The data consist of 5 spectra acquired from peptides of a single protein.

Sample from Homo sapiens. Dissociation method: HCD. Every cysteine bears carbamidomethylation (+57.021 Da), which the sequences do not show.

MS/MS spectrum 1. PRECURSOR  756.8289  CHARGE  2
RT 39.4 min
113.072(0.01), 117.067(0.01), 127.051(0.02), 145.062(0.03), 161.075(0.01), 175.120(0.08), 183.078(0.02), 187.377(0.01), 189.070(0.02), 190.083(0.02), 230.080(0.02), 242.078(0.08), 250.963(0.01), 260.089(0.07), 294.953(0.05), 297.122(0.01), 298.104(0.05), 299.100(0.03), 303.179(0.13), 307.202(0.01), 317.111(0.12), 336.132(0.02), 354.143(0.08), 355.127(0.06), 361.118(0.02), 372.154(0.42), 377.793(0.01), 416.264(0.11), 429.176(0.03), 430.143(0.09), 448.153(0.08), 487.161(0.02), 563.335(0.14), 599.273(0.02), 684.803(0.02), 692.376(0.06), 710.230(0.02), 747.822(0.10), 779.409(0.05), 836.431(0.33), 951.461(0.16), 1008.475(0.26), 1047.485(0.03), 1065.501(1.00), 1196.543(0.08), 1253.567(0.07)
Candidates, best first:
1. GSDGMGGDGSEFLQR (very strong)
Annotation: 175.120 -> y1 | 303.179 -> y2 | 416.264 -> y3 | 563.335 -> y4 | 692.376 -> y5 | 779.409 -> y6 | 836.431 -> y7 | 951.461 -> y8 | 1008.475 -> y9 | 1065.501 -> y10 | 1196.543 -> y11 | 1253.567 -> y12 | 684.803 -> y13²⁺ | 145.062 -> b2 | 260.089 -> b3 | 317.111 -> b4 | 448.153 -> b5 | 1047.485 -> y10-H2O | 127.051 -> b2-H2O | 242.078 -> b3-H2O | 299.100 -> b4-H2O | 430.143 -> b5-H2O | 487.161 -> b6-H2O | 117.067 -> a2 | 747.822 -> precursor-H2O²⁺ | 161.075 -> internal GM-CO | 189.070 -> internal GM | 230.080 -> internal GGD | 361.118 -> internal DGMG

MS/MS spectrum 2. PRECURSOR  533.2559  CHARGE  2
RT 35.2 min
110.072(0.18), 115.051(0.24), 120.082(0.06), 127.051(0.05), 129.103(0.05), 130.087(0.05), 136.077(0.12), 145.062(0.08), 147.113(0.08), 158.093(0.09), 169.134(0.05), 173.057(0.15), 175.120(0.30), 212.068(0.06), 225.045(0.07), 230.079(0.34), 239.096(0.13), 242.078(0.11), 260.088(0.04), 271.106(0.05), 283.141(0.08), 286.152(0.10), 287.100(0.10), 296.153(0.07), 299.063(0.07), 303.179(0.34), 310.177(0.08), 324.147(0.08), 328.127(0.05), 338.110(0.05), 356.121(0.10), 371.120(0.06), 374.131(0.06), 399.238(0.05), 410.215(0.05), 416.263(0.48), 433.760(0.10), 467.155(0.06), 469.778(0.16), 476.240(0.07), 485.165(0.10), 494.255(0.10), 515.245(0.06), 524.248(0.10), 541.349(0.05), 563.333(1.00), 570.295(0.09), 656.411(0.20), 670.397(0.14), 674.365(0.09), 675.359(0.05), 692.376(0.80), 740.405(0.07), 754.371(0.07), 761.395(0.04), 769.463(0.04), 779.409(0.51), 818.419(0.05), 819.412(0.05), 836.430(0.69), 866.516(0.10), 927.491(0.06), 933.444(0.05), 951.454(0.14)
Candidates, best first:
1. GGDGSEFLQR (very strong)
Annotation: 175.120 -> y1 | 303.179 -> y2 | 416.263 -> y3 | 563.333 -> y4 | 692.376 -> y5 | 779.409 -> y6 | 836.430 -> y7 | 951.454 -> y8 | 115.051 -> b2 | 230.079 -> b3 | 287.100 -> b4 | 374.131 -> b5 | 158.093 -> y1-NH3 | 286.152 -> y2-NH3 | 399.238 -> y3-NH3 | 674.365 -> y5-H2O | 761.395 -> y6-H2O | 818.419 -> y7-H2O | 933.444 -> y8-H2O | 212.068 -> b3-H2O | 356.121 -> b5-H2O | 485.165 -> b6-H2O | 524.248 -> precursor-H2O²⁺ | 127.051 -> internal GS-H2O | 145.062 -> internal GS | 173.057 -> internal GD | 242.078 -> internal DGS-H2O | 260.088 -> internal DGS | 120.082 -> imm(F)

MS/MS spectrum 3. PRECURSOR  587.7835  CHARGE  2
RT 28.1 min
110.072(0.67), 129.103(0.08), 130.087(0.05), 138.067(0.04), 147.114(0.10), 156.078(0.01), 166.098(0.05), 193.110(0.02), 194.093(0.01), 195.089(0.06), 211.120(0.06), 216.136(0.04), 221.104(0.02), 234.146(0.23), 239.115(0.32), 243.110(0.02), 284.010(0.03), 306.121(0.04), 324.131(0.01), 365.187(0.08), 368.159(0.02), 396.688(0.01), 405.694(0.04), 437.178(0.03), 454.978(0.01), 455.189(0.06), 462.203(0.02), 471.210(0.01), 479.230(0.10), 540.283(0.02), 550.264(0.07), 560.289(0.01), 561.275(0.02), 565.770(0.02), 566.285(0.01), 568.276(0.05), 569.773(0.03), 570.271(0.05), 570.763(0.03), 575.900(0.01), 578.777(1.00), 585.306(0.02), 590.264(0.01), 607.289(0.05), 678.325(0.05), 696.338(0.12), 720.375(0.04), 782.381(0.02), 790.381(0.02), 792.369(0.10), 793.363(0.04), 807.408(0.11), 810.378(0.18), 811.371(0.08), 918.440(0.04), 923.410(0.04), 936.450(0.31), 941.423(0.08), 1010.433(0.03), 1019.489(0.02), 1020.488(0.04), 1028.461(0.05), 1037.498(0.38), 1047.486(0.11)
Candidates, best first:
1. HTESLQNMSK (very strong)
Annotation: 147.114 -> y1 | 234.146 -> y2 | 365.187 -> y3 | 479.230 -> y4 | 607.289 -> y5 | 720.375 -> y6 | 807.408 -> y7 | 936.450 -> y8 | 1037.498 -> y9 | 239.115 -> b2 | 368.159 -> b3 | 455.189 -> b4 | 568.276 -> b5 | 696.338 -> b6 | 810.378 -> b7 | 405.694 -> b7²⁺ | 941.423 -> b8 | 471.210 -> b8²⁺ | 1028.461 -> b9 | 129.103 -> y1-H2O | 130.087 -> y1-NH3 | 216.136 -> y2-H2O | 462.203 -> y4-NH3 | 590.264 -> y5-NH3 | 790.381 -> y7-NH3 | 918.440 -> y8-H2O | 1019.489 -> y9-H2O | 221.104 -> b2-H2O | 437.178 -> b4-H2O | 550.264 -> b5-H2O | 678.325 -> b6-H2O | 792.369 -> b7-H2O | 396.688 -> b7-H2O²⁺ | 923.410 -> b8-H2O | 1010.433 -> b9-H2O | 211.120 -> a2 | 540.283 -> a5 | 782.381 -> a7 | 578.777 -> precursor-H2O²⁺ | 243.110 -> internal QN | 110.072 -> imm(H)

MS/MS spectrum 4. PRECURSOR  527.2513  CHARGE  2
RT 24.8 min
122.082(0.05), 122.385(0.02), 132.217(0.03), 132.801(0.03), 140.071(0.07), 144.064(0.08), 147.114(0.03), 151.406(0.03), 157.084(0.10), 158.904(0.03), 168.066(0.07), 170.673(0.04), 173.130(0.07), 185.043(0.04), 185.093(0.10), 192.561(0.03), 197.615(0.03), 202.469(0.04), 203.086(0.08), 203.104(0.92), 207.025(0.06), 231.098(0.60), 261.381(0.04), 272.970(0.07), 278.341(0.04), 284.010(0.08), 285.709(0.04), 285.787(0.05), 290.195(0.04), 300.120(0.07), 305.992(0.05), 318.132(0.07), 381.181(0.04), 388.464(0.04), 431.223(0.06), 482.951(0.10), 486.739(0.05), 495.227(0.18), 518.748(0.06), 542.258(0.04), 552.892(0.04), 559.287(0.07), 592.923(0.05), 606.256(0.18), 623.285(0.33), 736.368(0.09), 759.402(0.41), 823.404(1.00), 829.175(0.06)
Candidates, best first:
1. TESLQNM[Oxidation]SK (very strong)
Annotation: 147.114 -> y1 | 381.181 -> y3 | 495.227 -> y4 | 623.285 -> y5 | 736.368 -> y6 | 823.404 -> y7 | 231.098 -> b2 | 318.132 -> b3 | 559.287 -> y5-CH4SO | 606.256 -> y5-NH3 | 759.402 -> y7-CH4SO | 300.120 -> b3-H2O | 203.104 -> a2

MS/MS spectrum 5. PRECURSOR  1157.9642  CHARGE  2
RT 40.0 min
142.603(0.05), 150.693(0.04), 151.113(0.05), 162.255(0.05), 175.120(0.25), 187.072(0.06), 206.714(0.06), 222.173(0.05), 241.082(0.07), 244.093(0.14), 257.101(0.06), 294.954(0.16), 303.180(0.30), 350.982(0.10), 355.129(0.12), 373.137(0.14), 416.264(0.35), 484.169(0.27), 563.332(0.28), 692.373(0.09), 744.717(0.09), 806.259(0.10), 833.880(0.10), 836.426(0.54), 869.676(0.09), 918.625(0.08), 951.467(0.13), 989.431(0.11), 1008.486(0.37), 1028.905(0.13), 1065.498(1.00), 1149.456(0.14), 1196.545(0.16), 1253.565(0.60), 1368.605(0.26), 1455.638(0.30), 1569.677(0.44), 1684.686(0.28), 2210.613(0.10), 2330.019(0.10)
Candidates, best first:
1. EEGGEEDGGSDGMGGDGSEFLQR (very strong)
Annotation: 175.120 -> y1 | 303.180 -> y2 | 416.264 -> y3 | 563.332 -> y4 | 692.373 -> y5 | 836.426 -> y7 | 951.467 -> y8 | 1008.486 -> y9 | 1065.498 -> y10 | 1196.545 -> y11 | 1253.565 -> y12 | 1368.605 -> y13 | 1455.638 -> y14 | 1569.677 -> y16 | 1684.686 -> y17 | 1028.905 -> y21²⁺ | 373.137 -> b4 | 241.082 -> b2-H2O | 355.129 -> b4-H2O | 484.169 -> b5-H2O | 1149.456 -> precursor-NH3²⁺ | 187.072 -> internal EG | 244.093 -> internal EGG

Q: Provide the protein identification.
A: Protein HEXIM1 (HEXIM1, O94992).

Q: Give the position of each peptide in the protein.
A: EEGGEEDGGSDGMGGDGSEFLQR (243-265), GSDGMGGDGSEFLQR (251-265), GGDGSEFLQR (256-265), HTESLQNMSK (275-284), TESLQNMSK (276-284).

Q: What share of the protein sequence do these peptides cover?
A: The peptides include 33 of the 359 residues of the protein (9%).